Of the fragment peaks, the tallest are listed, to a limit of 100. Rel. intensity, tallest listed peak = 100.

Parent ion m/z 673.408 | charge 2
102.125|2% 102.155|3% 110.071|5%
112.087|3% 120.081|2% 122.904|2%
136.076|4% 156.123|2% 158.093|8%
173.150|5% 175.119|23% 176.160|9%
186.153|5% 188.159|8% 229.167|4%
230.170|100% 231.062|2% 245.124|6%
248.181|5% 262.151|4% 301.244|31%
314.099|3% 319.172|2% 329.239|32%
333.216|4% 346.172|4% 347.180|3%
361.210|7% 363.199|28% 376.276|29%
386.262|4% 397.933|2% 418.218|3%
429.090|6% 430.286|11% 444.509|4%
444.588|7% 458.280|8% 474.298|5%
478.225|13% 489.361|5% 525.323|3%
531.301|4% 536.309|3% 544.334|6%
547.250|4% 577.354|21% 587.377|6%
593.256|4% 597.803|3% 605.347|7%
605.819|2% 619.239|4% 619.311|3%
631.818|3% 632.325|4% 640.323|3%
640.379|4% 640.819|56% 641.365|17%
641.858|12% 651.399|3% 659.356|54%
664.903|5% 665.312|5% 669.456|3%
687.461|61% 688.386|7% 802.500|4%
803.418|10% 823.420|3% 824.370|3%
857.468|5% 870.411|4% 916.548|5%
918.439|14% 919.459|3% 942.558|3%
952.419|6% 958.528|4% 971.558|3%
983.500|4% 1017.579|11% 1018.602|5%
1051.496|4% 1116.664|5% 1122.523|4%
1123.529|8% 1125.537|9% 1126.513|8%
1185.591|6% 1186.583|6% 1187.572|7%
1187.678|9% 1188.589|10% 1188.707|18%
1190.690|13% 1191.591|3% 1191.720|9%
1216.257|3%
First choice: (tmt)-VTNDPTIK(tmt)
Confidence in the match: near certain, 99%
Alternative assignments: none found
Modifications: a TMT 6/10/11-plex tag on the N-terminus and a TMT 6/10/11-plex tag on K8
Chemical formula: C54[13C]8H106N12[15N]2O18
Theoretical neutral mass: 1344.8019 Da
Explained intensity: 37%
Measured neutral mass: 1344.801 Da
Fragment matches:
- 230.170: whole tag
- 687.461: y4
- 659.356: b4
- 329.239: b1
- 301.244: a1
- 376.276: y1
- 1017.579: y7
- 430.286: b2
- 544.334: b3
- 489.361: y2
- 669.456: y4-18

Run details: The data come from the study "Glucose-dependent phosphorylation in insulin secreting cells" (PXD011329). Source organism: Rattus norvegicus. Experimental condition: strain: INS-1E; material: cell lysate; medium: Krebs-Ringer bicarbonate HEPES buffer; multiplexed conditions: high glucose 16.7 mM and low glucose 2.5 mM at 5, 30 and 60 min. Digestion enzyme: trypsin. Spectrometer: LTQ Orbitrap Elite.